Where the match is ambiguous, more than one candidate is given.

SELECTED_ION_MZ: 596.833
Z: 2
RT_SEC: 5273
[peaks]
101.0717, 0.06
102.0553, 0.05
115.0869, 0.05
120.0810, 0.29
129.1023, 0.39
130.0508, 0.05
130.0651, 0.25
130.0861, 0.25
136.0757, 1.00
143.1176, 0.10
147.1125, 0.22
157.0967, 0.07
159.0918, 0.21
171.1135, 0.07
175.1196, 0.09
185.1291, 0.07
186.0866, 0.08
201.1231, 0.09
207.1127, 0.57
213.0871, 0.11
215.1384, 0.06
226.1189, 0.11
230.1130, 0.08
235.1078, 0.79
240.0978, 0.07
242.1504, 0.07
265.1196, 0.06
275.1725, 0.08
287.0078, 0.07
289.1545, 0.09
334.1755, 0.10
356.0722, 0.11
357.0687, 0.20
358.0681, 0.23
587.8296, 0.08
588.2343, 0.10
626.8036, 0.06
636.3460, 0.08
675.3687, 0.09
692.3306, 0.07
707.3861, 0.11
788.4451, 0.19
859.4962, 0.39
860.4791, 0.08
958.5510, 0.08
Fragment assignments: y1 (147.11); y2 (275.17); y6 (675.37); y7 (788.45); y8 (859.50); y9 (958.55); b2 (235.11); b3 (334.18); y1-H2O (129.10); y1-NH3 (130.09); a2 (207.11); parent-H2O++ (587.83); AV-CO internal (143.12); AV internal (171.11); AL internal (185.13); LT internal (215.14); LQ internal (242.15); imm Q (101.07); imm Y (136.08)
Sequence: YAVALTDALQK 99%
PTMs: none; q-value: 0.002; Measured neutral mass: 1191.651 Da; Residues whose order the peaks leave open: Y1-A2, T6-L9

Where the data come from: Peptides were generated by digestion with trypsin. MS instrument: Q Exactive HF | fragmentation: HCD.